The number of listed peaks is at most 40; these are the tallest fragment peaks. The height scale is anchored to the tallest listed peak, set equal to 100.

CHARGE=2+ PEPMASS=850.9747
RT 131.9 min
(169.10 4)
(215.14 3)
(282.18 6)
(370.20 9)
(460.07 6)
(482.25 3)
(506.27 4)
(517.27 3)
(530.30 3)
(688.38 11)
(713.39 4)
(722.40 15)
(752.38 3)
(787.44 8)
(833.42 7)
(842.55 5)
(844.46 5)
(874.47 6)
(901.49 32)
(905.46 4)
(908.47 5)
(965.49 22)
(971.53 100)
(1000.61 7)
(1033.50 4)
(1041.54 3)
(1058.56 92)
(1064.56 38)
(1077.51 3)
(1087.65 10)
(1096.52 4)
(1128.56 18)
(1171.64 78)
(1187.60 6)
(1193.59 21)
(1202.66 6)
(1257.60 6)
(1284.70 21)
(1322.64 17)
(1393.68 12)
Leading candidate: FTPAILSPSVAVSQQR
Posterior probability: 0.90
Formula: C76H125N21O23; Calculated monoisotopic mass: 1699.9257 Da; Mass error: +5.4 ppm; Intensity explained: 51%; Protein: Uncharacterized protein (BN1205_063400, B9Q6V9); Taxon: Toxoplasma gondii; Order not shown by the fragments: F1-I5, A11-R16
Assignments:
mz,ion
169.10,int PA
282.18,int PAI
530.30,b5
688.38,y6
787.44,y7
874.47,y8
971.53,y9
1041.54,y10-NH3
1058.56,y10
1171.64,y11
Likely also present: EIAEEYGGVM[Oxidation]VSFPR, charge 2, m/z 850.41; its peaks: y4 506.27, y6 752.38, y8 908.47, y9 965.49, y11 1257.60

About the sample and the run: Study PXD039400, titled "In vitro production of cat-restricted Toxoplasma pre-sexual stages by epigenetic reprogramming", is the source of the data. The study's record names Homo sapiens and Toxoplasma gondii RH. Conditions of this sample: strain: RH AP2XII-1 mAID / AP2XI-2 mAID; material: infected human foreskin fibroblast cells; genotype: AP2XII-1 and AP2XI-2 conditional double knockdown (auxin-inducible degron); treatment: indole-3-acetic acid (AP2 depletion); time: 48 h; medium: DMEM with 10% fetal bovine serum. Protease used: trypsin. Instrument | Q Exactive HF.